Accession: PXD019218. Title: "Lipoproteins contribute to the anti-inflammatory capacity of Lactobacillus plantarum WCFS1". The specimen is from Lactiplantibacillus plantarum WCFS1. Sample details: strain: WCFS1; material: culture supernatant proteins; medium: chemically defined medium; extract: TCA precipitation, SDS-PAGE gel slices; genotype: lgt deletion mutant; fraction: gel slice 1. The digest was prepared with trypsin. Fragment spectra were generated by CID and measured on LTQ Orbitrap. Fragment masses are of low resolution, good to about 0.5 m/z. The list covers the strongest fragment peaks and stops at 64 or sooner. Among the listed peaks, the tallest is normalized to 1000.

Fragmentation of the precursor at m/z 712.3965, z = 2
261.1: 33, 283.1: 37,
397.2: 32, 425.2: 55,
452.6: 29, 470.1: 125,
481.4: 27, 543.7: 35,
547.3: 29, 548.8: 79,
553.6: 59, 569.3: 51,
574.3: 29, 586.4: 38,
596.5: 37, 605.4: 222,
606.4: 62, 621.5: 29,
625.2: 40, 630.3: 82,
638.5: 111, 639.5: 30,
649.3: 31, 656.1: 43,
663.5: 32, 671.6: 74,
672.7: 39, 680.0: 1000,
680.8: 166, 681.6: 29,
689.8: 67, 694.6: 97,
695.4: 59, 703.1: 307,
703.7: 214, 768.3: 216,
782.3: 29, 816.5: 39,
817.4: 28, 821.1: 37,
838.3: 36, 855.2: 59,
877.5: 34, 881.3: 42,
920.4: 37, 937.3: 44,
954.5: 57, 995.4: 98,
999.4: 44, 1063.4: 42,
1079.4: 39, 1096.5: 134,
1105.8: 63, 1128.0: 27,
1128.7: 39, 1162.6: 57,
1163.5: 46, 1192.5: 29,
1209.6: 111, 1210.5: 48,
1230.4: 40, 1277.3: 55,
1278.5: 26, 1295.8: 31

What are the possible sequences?
TILTNISQKYDK
P(correct): 99%

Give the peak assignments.
| m/z | ion |
|---|---|
| 425.2 | y3 |
| 548.8 | y9^2 |
| 605.4 | y10^2 |
| 630.3 | b11-H2O^2 |
| 703.1 | parent-H2O^2 |
| 768.3 | y6 |
| 881.3 | y7 |
| 995.4 | y8 |
| 999.4 | b9 |
| 1079.4 | y9-NH3 |
| 1096.5 | y9 |
| 1162.6 | b10 |
| 1163.5 | b10 13C |
| 1192.5 | y10-NH3 |
| 1209.6 | y10 |
| 1210.5 | y10 13C |